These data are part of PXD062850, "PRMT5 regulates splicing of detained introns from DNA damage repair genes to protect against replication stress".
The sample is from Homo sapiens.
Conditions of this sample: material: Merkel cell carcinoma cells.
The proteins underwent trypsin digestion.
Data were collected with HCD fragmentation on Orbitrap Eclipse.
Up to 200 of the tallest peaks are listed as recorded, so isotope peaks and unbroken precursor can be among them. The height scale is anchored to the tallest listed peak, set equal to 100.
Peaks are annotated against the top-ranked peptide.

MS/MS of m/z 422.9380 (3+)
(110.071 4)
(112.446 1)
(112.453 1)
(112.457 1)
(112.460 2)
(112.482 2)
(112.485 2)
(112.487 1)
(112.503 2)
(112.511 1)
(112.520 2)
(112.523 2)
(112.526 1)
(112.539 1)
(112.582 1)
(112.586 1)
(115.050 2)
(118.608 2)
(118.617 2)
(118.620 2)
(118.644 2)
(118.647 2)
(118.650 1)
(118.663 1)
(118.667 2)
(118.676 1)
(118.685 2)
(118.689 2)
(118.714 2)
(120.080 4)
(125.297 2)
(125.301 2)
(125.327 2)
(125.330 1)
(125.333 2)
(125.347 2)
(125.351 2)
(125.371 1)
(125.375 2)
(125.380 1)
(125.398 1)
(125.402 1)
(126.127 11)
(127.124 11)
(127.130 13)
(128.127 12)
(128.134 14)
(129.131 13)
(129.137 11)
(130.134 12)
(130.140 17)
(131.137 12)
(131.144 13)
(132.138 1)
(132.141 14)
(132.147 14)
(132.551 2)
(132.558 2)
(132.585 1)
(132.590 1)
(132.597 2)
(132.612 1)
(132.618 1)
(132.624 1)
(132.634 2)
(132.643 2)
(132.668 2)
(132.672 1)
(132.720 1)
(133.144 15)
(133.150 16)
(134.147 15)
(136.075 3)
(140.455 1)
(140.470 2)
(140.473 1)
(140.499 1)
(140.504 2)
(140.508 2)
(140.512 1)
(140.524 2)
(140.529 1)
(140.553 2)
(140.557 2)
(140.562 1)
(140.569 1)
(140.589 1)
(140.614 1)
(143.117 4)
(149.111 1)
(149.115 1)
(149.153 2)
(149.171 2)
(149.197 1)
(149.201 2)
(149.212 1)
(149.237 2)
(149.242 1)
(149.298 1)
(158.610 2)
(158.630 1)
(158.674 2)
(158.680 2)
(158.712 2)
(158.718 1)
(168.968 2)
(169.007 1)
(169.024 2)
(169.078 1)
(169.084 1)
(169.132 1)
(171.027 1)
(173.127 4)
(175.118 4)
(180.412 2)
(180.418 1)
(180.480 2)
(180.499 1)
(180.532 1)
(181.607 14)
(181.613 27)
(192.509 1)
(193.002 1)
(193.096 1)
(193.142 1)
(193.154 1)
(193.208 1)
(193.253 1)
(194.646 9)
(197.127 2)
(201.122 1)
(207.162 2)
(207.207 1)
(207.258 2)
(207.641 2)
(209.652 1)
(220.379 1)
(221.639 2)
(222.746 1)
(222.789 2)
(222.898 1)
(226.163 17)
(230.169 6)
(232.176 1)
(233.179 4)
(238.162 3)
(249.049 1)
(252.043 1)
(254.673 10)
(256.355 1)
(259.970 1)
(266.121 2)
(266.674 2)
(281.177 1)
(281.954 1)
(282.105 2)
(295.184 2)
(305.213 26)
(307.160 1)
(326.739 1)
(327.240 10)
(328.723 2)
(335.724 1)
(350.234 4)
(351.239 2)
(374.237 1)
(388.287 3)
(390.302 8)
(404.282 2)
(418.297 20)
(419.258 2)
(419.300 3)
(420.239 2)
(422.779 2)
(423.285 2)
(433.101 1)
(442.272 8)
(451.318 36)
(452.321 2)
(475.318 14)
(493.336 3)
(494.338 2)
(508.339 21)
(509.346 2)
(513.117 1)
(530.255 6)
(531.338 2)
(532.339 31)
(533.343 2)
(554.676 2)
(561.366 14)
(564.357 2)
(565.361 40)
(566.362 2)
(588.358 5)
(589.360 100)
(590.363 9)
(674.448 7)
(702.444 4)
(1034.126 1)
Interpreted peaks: 451.318 [y1+]; 226.163 [y1++]; 508.339 [y2+]; 254.673 [y2++]; 565.361 [y3+]; 418.297 [b1+]; 475.318 [b2+]; 532.339 [b3+]; 589.360 [b4+]; 702.444 [b5+]; 390.302 [a1+]; 561.366 [a4+]; 674.448 [a5+]; 115.050 [internal GG]; 305.213 [intact tag]; 126.127 [reporter]; 127.124 [reporter]; 127.130 [reporter]; 128.127 [reporter]; 128.134 [reporter]; 129.131 [reporter]; 129.137 [reporter]; 130.134 [reporter]; 130.140 [reporter]; 131.137 [reporter]; 131.144 [reporter]; 132.138 [reporter]; 132.141 [reporter]; 132.147 [reporter]; 133.144 [reporter]; 133.150 [reporter]; 134.147 [reporter]; 419.300 [b1+ iso1]; 452.321 [y1+ iso1]; 509.346 [y2+ iso1]; 533.343 [b3+ iso1]; 566.362 [y3+ iso1]; 590.363 [b4+ iso1]
Leading candidate: [TMTpro]-LGGGLGGK[TMTpro]
Posterior probability: 99%
Theoretical neutral mass: 1265.7953 Da
Backbone bonds with an ion: 7 of 7
Order not shown by the fragments: none